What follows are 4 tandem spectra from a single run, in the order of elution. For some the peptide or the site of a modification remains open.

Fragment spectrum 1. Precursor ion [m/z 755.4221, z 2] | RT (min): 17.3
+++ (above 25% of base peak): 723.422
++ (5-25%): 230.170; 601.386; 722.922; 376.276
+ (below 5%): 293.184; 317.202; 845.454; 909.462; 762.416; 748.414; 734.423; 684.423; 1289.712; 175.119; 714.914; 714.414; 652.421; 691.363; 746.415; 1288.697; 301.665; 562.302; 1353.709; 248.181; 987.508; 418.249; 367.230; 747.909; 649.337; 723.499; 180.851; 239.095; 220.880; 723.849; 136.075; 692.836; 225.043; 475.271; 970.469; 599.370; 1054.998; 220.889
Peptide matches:
  (tmt)-STGSSIM(ox)PQK(tmt), 99%
Peak labels:
| m/z | ion |
|---|---|
| 723.42 | precursor-CH4SO^2+ |
| 230.17 | intact tag |
| 601.39 | y_3 |
| 376.28 | y_1 |
| 317.20 | b_1 |
| 845.45 | b_7-CH4SO |
| 909.46 | b_7 |
| 762.42 | b_6 |
| 734.42 | a_6 |
| 684.42 | y_4-CH4SO |
| 746.42 | precursor-H2O^2+ |
| 562.30 | b_4 |
| 418.25 | b_2 |
| 649.34 | b_5 |
| 475.27 | b_3 |

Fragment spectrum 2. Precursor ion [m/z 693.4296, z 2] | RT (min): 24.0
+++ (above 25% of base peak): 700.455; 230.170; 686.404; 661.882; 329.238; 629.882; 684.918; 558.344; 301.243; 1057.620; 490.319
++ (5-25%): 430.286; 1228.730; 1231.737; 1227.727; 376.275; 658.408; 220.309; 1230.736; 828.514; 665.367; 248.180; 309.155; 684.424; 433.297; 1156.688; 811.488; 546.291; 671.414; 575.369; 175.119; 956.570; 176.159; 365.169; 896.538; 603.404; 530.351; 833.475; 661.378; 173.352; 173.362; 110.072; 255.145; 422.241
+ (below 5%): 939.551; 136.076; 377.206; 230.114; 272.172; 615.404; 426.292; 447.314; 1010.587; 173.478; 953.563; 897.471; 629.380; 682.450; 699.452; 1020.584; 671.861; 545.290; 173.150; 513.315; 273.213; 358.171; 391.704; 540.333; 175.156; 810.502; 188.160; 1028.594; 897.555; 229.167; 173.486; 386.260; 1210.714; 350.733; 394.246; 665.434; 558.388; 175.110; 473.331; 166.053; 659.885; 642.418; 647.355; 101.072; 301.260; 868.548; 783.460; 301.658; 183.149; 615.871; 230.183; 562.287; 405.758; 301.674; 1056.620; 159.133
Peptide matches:
  (tmt)-VTQQPLGGK(tmt), 99%
Peak labels:
| m/z | ion |
|---|---|
| 700.46 | y_5 |
| 230.17 | intact tag |
| 686.40 | b_4 |
| 329.24 | b_1 |
| 684.92 | precursor-NH3^2+ |
| 558.34 | b_3 |
| 301.24 | a_1 |
| 1057.62 | y_8 |
| 490.32 | y_3 |
| 430.29 | b_2 |
| 376.28 | y_1 |
| 658.41 | a_4 |
| 828.51 | y_6 |
| 684.42 | precursor-H2O^2+ |
| 433.30 | y_2 |
| 811.49 | y_6-NH3 |
| 956.57 | y_7 |
| 896.54 | b_6 |
| 603.40 | y_4 |
| 530.35 | a_3 |
| 939.55 | y_7-NH3 |
| 230.11 | TQ internal |
| 1010.59 | b_8 |
| 953.56 | b_7 |
| 358.17 | TQQ internal |
| 540.33 | b_3-H2O |
| 350.73 | y_5^2+ |
| 101.07 | imm. Q |
| 868.55 | a_6 |
| 783.46 | b_5 |

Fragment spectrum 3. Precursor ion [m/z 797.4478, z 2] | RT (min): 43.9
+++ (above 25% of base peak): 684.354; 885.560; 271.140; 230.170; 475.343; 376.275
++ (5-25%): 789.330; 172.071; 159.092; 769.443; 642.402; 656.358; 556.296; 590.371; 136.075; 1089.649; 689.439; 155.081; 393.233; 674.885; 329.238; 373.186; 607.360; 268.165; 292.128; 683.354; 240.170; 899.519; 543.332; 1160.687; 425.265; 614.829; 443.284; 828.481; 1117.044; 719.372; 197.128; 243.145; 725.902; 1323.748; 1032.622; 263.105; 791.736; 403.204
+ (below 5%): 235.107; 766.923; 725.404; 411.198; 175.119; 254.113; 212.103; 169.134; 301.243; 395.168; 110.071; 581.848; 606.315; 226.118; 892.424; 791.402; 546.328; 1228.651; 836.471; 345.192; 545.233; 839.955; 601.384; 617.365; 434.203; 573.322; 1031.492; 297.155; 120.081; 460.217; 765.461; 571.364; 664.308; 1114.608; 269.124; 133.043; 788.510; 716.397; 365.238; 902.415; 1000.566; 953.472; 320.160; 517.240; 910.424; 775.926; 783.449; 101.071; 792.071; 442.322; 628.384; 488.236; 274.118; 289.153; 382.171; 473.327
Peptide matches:
  NGVYAGFPVVDVK(tmt), 99%
Peak labels:
| m/z | ion |
|---|---|
| 885.56 | y_6 |
| 271.14 | b_3 |
| 230.17 | intact tag |
| 475.34 | y_2 |
| 376.28 | y_1 |
| 172.07 | b_2 |
| 590.37 | y_3 |
| 136.08 | imm. Y |
| 1089.65 | y_8 |
| 689.44 | y_4 |
| 373.19 | AGFP internal |
| 292.13 | YAG internal |
| 1160.69 | y_9 |
| 443.28 | y_6^2+ |
| 243.15 | a_3 |
| 1323.75 | y_10 |
| 1032.62 | y_7 |
| 254.11 | b_3-NH3 |
| 545.23 | b_6-NH3 |
| 434.20 | b_4 |
| 120.08 | imm. F |
| 788.51 | y_5 |
| 320.16 | GVY internal |

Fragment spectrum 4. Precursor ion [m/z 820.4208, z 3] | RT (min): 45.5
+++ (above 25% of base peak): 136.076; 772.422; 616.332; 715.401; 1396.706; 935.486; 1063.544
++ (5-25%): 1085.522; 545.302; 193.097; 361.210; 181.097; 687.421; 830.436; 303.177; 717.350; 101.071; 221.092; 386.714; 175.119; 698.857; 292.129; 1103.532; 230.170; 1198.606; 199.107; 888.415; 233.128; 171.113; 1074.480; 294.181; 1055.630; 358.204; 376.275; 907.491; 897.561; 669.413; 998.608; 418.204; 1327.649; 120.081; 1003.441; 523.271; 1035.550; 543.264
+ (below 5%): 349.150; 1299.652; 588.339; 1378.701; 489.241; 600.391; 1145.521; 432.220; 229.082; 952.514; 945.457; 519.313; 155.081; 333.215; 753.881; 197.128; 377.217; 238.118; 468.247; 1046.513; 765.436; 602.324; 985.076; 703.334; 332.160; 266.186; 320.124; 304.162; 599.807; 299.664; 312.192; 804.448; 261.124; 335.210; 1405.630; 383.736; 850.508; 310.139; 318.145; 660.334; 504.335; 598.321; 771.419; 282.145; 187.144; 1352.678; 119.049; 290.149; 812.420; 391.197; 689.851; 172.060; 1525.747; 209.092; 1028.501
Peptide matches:
  (tmt)-MPSAVGYQPTLGT(-h2o)DLGDLQER, 80%
  another sequence or form, 20%
Peak labels:
| m/z | ion |
|---|---|
| 136.08 | imm. Y |
| 772.42 | b_6 |
| 616.33 | b_4 |
| 715.40 | b_5 |
| 1396.71 | y_13 |
| 935.49 | b_7 |
| 1063.54 | b_8 |
| 1085.52 | y_10 |
| 193.10 | GY-CO internal |
| 361.21 | b_1 |
| 181.10 | PT-H2O internal |
| 830.44 | y_7 |
| 717.35 | y_6 |
| 101.07 | imm. Q |
| 221.09 | GY internal |
| 175.12 | y_1 |
| 698.86 | y_13^2+ |
| 292.13 | YQ internal |
| 230.17 | intact tag |
| 1198.61 | y_11 |
| 199.11 | PT internal |
| 171.11 | AV internal |
| 294.18 | PTL-H2O internal |
| 907.49 | a_7 |
| 1035.55 | a_8 |
| 543.26 | y_10^2+ |
| 349.15 | GYQ internal |
| 1299.65 | y_12 |
| 588.34 | a_4 |
| 1378.70 | y_13-H2O |
| 432.22 | y_3 |
| 945.46 | y_8 |
| 333.22 | a_1 |
| 753.88 | y_14-H2O^2+ |
| 1046.51 | b_8-NH3 |
| 304.16 | y_2 |
| 599.81 | y_11^2+ |
| 312.19 | PTL internal |
| 660.33 | y_5 |
| 598.32 | b_4-H2O |
| 812.42 | y_7-H2O |
| 391.20 | AVGY internal |
| 689.85 | y_13-H2O^2+ |
| 1028.50 | y_9 |

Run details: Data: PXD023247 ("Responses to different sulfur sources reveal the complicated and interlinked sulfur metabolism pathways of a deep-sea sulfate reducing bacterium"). Sampled organism(s): Oceanidesulfovibrio marinus. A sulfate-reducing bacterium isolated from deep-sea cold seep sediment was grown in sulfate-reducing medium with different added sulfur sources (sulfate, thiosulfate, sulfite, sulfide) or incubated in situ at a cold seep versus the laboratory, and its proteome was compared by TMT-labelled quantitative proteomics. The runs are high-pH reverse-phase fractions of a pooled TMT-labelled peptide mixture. Proteolysis was carried out with trypsin. Instrument: Q Exactive Plus; fragmentation: HCD.